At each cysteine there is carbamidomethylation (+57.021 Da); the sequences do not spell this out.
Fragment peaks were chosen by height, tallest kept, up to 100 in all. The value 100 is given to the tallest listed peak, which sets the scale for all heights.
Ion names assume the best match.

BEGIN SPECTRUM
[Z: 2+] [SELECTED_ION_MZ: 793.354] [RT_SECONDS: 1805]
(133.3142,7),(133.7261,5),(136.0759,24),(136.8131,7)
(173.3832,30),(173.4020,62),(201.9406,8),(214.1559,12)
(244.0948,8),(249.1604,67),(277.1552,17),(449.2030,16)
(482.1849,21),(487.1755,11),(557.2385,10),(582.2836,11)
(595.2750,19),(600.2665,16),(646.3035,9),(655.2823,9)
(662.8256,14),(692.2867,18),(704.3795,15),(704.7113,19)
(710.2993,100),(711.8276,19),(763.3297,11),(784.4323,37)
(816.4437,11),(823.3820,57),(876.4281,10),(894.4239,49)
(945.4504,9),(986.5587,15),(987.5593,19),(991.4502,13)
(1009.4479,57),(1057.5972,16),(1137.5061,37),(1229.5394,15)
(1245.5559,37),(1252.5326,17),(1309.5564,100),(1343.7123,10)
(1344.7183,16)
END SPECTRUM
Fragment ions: y3 = 482.18, y4 = 595.28, y5 = 710.30, y6 = 823.38, y7 = 894.42, y8 = 1009.45, y9 = 1137.51, y10 = 1252.53, y11 = 1309.56, y11++ = 655.28, y12++ = 711.83, b2 = 277.16, b4 = 449.20, b6 = 692.29, b7 = 763.33, b9 = 991.45, y5-CH4SO = 646.30, y8-CH4SO = 945.45, y11-CH4SO = 1245.56, a2 = 249.16, int DQ = 244.09, immonium Y = 136.08
Suggested sequence: YLGDQDAIDIM[Oxidation]CR
ID confidence: 99%
PTMs: oxidation on M11 | Elemental formula: C65H104N18O24S2 | Matched intensity: 66% | Backbone bonds with an ion: 10 of 12 | Protein: Succinate dehydrogenase flavoprotein subunit (sdhA, A0A0D8FVX5) | Location: 77-89 | Species: Ferrimicrobium acidiphilum | Termini: one end was not made by the enzyme | Residues the ladder does not order: M11-R13

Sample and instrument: Sample from Ferrimicrobium acidiphilum DSM 19497. Sample details: run type: fraction series; strain: DSM 19497; material: cells; fraction: basic reverse phase fraction 06. Proteolytic enzyme: trypsin. For these measurements the instrument was Orbitrap Fusion and fragmentation was done by HCD.